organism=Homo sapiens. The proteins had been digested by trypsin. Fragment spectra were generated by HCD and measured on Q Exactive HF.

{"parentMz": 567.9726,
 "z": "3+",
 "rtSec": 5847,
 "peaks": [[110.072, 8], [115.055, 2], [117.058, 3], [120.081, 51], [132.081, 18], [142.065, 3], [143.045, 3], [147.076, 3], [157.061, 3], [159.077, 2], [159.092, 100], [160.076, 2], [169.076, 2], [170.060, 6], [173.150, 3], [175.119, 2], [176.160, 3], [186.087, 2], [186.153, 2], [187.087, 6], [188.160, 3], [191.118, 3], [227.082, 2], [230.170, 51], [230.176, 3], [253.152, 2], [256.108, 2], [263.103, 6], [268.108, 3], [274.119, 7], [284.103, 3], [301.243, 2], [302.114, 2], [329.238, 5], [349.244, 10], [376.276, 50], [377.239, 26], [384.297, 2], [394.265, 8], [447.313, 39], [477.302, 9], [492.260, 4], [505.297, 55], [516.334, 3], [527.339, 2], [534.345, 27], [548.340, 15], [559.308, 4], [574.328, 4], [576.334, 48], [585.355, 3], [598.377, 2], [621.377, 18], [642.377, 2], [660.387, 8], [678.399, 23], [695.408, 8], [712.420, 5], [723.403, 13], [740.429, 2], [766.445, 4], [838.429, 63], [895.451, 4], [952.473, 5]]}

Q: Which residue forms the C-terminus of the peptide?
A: K = lysine.

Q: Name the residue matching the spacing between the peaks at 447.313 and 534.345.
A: Observed difference: 87.032. Matching residue: serine (S). Residue mass: 87.032.

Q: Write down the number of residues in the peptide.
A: Length: 11 residues.

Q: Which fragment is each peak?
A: 376.276 y1, 447.313 y2, 534.345 y3, 621.377 y4, 678.399 y5, 377.239 b1, 505.297 b2, 576.334 b3, 723.403 b4, 838.429 b5, 516.334 y3-H2O, 660.387 y5-H2O, 559.308 b3-NH3, 349.244 a1, 477.302 a2, 548.340 a3, 695.408 a4, 159.077 internal SA, 263.103 internal FD, 274.119 internal DW-CO, 302.114 internal DW, 120.081 imm F, 159.092 imm W, 230.170 cleaved tag

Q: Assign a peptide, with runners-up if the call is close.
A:
* (tmt)-FQAFDWGSSAK(tmt): 0.99